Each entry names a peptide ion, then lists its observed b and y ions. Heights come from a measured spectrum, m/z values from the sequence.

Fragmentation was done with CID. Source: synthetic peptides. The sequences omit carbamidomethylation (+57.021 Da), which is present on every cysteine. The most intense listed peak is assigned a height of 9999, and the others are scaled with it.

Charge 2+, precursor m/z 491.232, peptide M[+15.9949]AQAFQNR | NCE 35
175.12 <1203> = y1
219.08 <2912> = b2
282.65 <282> = y4++
289.16 <2210> = y2
318.17 <80> = y5++
347.14 <4458> = b3
382.20 <2514> = y6++
417.22 <4143> = y3
418.18 <4467> = b4
564.29 <5971> = y4
565.24 <3498> = b5
635.33 <9999> = y5
693.30 <1250> = b6
763.38 <8090> = y6
807.35 <1172> = b7
834.42 <1296> = y7

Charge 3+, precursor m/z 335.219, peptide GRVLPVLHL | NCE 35
132.10 <103> = y1
135.08 <13> = y2++
157.10 <26> = b3++
191.63 <212> = y3++
213.64 <1733> = b4++
262.17 <6137> = b5++
269.16 <207> = y2
289.69 <9999> = y5++
311.71 <3420> = b6++
313.20 <2102> = b3
346.23 <64> = y6++
368.25 <77> = b7++
382.24 <4318> = y3
426.28 <4782> = b4
436.78 <325> = b8++
481.31 <2016> = y4
523.34 <21> = b5
578.37 <5248> = y5
622.40 <43> = b6
691.45 <6> = y6

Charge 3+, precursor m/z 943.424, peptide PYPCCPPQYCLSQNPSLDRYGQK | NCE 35
275.17 <25> = y2
326.18 <313> = y5++
332.19 <91> = y3
358.18 <244> = b3
440.24 <148> = y7++
495.26 <320> = y4
518.21 <808> = b4
532.28 <559> = y9++
651.36 <911> = y5
653.33 <371> = y11++
678.24 <812> = b5
753.39 <673> = y13++
766.38 <525> = y6
775.29 <243> = b6
833.40 <707> = y14++
872.34 <926> = b7
879.47 <2788> = y7
966.50 <138> = y8
1000.40 <655> = b8
1027.49 <687> = y17++
1063.55 <670> = y9
1076.02 <8632> = y18++
1156.03 <3730> = y19++
1163.46 <248> = b9
1177.60 <894> = y10
1249.04 <188> = b20++
1277.55 <264> = b21++
1284.58 <9999> = y21++
1305.65 <114> = y11
1323.50 <328> = b10
1341.58 <717> = b22++
1366.11 <354> = y22++
1392.69 <127> = y12
1436.58 <125> = b11
1505.77 <259> = y13
1523.61 <54> = b12
1651.67 <44> = b13
1765.71 <101> = b14
1828.86 <56> = y15